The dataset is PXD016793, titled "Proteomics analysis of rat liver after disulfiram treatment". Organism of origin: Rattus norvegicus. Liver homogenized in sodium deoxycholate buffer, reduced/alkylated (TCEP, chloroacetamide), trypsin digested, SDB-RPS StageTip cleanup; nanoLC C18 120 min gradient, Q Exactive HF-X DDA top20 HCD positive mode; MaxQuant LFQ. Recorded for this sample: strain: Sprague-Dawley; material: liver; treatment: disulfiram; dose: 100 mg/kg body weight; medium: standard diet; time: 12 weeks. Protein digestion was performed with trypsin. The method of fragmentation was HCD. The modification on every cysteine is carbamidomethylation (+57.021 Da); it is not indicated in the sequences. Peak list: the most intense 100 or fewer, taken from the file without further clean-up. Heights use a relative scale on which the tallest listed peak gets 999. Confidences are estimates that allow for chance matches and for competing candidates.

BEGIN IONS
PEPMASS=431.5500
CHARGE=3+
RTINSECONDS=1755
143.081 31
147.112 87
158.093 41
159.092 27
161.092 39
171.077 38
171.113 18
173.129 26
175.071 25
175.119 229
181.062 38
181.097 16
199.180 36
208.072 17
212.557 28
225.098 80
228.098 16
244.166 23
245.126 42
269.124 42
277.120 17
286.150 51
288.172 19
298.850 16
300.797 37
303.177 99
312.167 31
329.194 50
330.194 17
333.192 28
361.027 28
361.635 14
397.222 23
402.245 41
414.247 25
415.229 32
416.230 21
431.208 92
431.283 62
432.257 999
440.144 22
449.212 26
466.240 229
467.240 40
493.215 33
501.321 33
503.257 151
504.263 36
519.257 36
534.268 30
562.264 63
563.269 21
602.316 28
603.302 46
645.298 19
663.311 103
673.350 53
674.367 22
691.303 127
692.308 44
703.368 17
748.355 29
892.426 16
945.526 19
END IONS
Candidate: SHPGGGPTVSSPGR
Confidence: 99%
Elemental formula: C53H85N19O19; Matched intensity: 25%; Bonds covered: 8 of 13; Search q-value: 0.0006; From protein: Tensin 1 (Tns1, A0A8I6A656); Residues: 638-651; Taxon: Rattus norvegicus
Explained peaks:
y1 175.12
y5 503.26
b8 691.30
b2 225.10
y3 329.19
y13(2+) 603.30
b8+i 692.31
int PGGG 269.12
y1-NH3 158.09
y5+i 504.26
b6 493.22
y3-NH3 312.17
y6 602.32
y3+i 330.19
y7 703.37